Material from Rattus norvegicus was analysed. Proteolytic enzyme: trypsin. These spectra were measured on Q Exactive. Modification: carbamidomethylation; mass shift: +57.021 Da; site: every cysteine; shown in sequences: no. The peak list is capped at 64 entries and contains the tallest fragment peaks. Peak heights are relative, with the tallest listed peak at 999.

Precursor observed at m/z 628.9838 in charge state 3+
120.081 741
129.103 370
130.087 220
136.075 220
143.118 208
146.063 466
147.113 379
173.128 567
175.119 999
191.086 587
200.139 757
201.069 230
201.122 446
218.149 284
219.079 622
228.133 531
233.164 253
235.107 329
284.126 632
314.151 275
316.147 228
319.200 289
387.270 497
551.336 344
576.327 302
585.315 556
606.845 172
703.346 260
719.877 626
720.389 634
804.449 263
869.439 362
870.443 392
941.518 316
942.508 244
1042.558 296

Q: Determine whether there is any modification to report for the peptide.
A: Nope.

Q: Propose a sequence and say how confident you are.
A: MSLDPADLTHDISGLTAK
How sure: 99%

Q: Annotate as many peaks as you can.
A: [(129.10, "y1-H2O"), (130.09, "y1-NH3"), (147.11, "y1"), (191.09, "a2"), (200.14, "y2-H2O"), (201.07, "b2-H2O"), (201.12, "y2-NH3"), (218.15, "y2"), (219.08, "b2"), (284.13, "internal-DPA"), (314.15, "b3-H2O"), (319.20, "y3"), (576.33, "y6"), (719.88, "y14²⁺"), (804.45, "y8"), (941.52, "y9"), (1042.56, "y10")]